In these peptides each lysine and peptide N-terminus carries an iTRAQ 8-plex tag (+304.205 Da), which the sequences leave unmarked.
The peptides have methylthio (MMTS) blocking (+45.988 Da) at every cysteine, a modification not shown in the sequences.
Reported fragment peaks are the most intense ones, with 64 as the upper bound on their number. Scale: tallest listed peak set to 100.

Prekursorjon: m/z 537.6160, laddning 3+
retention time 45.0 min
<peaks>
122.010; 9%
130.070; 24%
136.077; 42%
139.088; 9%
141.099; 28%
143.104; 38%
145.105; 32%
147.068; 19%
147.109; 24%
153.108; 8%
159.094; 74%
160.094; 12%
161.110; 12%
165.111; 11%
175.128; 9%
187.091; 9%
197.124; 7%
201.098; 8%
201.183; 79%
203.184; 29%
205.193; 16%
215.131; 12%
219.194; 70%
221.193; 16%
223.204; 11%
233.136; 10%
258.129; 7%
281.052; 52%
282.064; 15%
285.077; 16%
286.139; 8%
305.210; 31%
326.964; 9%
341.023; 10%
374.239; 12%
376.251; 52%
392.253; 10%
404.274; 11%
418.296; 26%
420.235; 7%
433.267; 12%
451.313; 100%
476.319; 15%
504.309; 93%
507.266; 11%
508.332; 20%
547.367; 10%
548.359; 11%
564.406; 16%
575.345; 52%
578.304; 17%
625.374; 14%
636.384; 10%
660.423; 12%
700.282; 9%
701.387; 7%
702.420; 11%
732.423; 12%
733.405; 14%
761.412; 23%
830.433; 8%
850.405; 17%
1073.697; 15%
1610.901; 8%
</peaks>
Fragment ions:
| m/z | ion |
|---|---|
| 451.31 | y_1 +K |
| 850.41 | y_4 +CYS |
| 376.25 | b_1 +A |
| 504.31 | b_2 +Q |
| 575.35 | b_3 +A |
| 761.41 | b_4 +W |
| 476.32 | a_2 |
| 136.08 | Y immonium |
| 159.09 | W immonium |
| 305.21 | intact tag |
Sequence: AQAWCYSK (0.95)
Formula: C58[13C]14H111N17[15N]2O18S2
Backbone bonds with an ion: 5 of 7
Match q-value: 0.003
Protein match: Ras-related protein Rab-7a (RAB7A, P51149)
Residues: 139-146
Neutral mass: 1609.826 Da
Order taken from the database: C5-S7

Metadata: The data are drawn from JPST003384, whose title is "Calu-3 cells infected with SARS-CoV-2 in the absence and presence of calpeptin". Biological source: Homo sapiens. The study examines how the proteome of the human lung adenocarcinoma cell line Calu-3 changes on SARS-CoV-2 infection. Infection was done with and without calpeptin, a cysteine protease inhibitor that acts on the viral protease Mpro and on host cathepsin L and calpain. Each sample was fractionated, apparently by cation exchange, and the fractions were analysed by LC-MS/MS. The sample: strain: Calu-3; material: cells. Protease for the digest: trypsin. Instrument used: TripleTOF 5600.